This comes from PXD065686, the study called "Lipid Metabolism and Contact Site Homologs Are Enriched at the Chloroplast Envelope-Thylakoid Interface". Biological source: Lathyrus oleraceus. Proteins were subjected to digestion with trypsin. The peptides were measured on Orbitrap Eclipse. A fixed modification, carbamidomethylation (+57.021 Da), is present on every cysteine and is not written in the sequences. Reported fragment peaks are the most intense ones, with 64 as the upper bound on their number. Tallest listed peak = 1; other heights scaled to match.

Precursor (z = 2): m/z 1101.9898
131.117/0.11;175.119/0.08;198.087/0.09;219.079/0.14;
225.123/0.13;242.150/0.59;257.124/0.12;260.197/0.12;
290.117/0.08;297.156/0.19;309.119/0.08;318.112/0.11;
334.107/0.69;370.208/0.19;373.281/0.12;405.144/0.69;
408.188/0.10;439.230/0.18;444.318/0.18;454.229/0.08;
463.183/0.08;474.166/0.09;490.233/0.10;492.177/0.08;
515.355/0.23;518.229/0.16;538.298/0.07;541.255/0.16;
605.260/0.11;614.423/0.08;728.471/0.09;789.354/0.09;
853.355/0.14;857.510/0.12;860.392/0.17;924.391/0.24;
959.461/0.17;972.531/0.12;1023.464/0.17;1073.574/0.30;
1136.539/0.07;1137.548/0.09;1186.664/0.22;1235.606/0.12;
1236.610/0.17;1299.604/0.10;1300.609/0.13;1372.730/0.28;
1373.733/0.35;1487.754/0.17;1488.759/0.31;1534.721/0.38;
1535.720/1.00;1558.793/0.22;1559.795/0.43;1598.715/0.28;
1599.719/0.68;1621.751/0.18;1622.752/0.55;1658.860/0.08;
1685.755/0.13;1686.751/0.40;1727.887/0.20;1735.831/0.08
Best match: DAM(ox)ALSPSDYIVACEM(ox)LER
Certainty: 99%
Next best: none
PTMs: oxidation on M3 and oxidation on M16; Chemical formula: C91H147N23O34S3; Calculated monoisotopic mass: 2201.9643 Da; Precursor mass error: +0.3 ppm; Bond coverage: 11 of 18; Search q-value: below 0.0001; Species: Pisum sativum; Residues whose order the peaks leave open: D1-M3, P7-S8, C14-E18
Assigned peaks: 334.107 -> b3; 405.144 -> b4; 1534.721 -> y13-CH4SO; 1598.715 -> y13; 924.391 -> y7; 1621.751 -> y14-CH4SO; 1236.610 -> y10-CH4SO 13C; 1023.464 -> y8; 860.392 -> y7-CH4SO; 959.461 -> y8-CH4SO; 518.229 -> b5; 853.355 -> y6; 1300.609 -> y10 13C; 1685.755 -> y14; 1235.606 -> y10-CH4SO; 605.260 -> b6; 1299.604 -> y10; 490.233 -> a5; 1137.548 -> y9 13C; 789.354 -> b8; 175.119 -> y1; 463.183 -> int(PSDY); 454.229 -> b5-CH4SO; 290.117 -> int(AM(ox)A); 1136.539 -> y9